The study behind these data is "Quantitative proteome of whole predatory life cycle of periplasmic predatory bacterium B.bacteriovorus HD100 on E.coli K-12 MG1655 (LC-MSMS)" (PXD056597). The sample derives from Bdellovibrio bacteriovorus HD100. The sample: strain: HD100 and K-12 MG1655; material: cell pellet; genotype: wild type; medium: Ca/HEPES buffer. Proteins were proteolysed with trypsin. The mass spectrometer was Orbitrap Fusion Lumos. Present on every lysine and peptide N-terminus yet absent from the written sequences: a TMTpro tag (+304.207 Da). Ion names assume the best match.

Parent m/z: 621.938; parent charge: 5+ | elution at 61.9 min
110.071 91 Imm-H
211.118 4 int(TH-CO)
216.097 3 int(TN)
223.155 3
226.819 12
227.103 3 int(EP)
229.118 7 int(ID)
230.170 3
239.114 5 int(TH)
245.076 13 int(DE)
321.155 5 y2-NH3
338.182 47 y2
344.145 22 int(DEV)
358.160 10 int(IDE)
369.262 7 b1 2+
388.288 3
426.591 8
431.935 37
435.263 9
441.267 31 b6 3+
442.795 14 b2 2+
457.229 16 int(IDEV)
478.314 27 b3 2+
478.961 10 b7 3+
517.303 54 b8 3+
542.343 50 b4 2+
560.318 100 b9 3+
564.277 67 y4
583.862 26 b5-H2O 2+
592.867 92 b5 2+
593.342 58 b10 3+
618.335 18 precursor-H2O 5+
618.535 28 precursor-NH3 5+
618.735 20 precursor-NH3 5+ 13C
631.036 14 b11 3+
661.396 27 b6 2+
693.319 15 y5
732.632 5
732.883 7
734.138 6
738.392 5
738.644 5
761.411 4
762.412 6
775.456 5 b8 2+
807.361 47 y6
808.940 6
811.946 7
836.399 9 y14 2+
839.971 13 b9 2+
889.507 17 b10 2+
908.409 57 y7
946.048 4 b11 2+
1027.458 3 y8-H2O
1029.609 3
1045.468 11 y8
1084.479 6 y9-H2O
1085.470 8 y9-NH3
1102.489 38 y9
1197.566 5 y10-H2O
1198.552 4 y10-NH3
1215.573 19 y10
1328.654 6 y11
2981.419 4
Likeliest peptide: KFAQTHIDEVIIGHTNEPEYR (0.99)
Molecular formula: C127[13C]14H219N33[15N]4O41
Matched intensity: 90%
Protein match: Serine protein kinase (prkA, Q6MR70)
Protein positions: 330-350
Observed mass: 3104.654 Da
Order taken from the database: P18-E19, Y20-R21